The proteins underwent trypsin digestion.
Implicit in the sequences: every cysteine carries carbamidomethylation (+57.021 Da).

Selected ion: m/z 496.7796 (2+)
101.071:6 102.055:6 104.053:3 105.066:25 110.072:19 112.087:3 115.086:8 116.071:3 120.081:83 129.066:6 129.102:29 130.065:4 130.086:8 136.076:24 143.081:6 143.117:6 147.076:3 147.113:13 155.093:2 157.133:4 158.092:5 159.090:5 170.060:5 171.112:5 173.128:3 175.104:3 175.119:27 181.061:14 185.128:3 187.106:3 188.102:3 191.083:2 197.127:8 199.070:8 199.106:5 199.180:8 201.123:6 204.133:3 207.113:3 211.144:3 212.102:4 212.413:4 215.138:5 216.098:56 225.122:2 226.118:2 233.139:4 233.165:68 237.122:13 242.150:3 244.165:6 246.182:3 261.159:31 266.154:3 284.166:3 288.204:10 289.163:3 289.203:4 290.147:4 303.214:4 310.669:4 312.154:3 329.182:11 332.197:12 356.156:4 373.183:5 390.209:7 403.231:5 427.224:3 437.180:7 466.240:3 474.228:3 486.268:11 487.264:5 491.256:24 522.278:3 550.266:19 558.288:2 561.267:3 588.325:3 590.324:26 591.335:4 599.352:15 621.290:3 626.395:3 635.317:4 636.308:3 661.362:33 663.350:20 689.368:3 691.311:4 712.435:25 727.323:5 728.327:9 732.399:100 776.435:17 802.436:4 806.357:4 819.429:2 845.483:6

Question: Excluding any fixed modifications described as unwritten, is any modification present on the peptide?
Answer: No.

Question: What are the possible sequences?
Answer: FLAAVTTNR
Match confidence: 99%

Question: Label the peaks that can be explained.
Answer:
imm R-17 112.087
internal AA-28 115.086
imm F 120.081
internal AA 143.081
internal AV-28 143.117
internal LA-28 157.133
y(1)-17 158.092
internal AV 171.112
internal VT-28 173.128
y(1) 175.119
internal LA 185.128
internal TN-28 188.102
internal VT 201.123
internal TN 216.098
a(2) 233.165
internal AAV 242.150
b(2) 261.159
y(2) 289.163
b(3) 332.197
y(3)-17 373.183
y(3) 390.209
b(4) 403.231
y(4)-17 474.228
y(4) 491.256
y(5) 590.324
y(6) 661.362
y(7) 732.399
y(8) 845.483

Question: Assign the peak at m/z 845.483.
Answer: mz=845.483; ion=y(8); description=the last 8 residues (LAAVTTNR), charge 1+